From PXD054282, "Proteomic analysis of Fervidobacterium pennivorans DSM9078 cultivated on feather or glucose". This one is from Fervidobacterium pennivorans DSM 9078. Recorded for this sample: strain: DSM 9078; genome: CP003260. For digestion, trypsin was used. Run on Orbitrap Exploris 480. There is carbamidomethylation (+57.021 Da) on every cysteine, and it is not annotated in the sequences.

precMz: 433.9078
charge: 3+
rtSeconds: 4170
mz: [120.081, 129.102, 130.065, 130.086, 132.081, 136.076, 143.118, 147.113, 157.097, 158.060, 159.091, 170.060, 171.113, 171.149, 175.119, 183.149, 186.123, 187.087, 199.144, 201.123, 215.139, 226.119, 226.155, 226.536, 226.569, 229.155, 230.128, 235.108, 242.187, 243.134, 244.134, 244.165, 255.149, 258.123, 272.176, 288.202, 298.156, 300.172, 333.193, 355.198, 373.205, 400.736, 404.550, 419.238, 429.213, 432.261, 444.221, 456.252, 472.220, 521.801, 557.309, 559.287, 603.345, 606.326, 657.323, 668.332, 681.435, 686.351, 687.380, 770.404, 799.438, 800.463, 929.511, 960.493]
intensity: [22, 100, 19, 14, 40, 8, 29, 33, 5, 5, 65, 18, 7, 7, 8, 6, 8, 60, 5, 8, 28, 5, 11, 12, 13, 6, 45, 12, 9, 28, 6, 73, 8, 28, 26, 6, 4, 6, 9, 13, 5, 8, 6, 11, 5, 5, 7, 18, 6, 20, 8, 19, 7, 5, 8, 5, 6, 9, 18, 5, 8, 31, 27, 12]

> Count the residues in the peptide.
It contains 10 residues.

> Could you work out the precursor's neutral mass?
1298.702 Da [(m/z − 1.00728) × 3].

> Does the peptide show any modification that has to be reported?
Negative.

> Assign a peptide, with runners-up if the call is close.
AWIELKWEPK
Confidence: 99%

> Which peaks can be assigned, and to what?
y1-H2O = 129.102 | y2 = 244.165 | immonium W = 159.091 | a2 = 230.128 | y1 = 147.113 | y6 = 800.463 | b2 = 258.123 | y7 = 929.511 | y8^2+ = 521.801 | y4 = 559.287 | y7-H2O^2+ = 456.252 | y5 = 687.380 | y1-NH3 = 130.086 | y3-H2O = 355.198 | y2-H2O = 226.155 | ELKW internal = 557.309 | y6^2+ = 400.736 | KWE internal = 444.221 | WIE internal = 429.213 | y9-NH3^2+ = 606.326 | y3 = 373.205

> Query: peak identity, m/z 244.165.
m/z 244.165 = y2; the last 2 residues (PK), charge 1+.

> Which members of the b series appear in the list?
b2.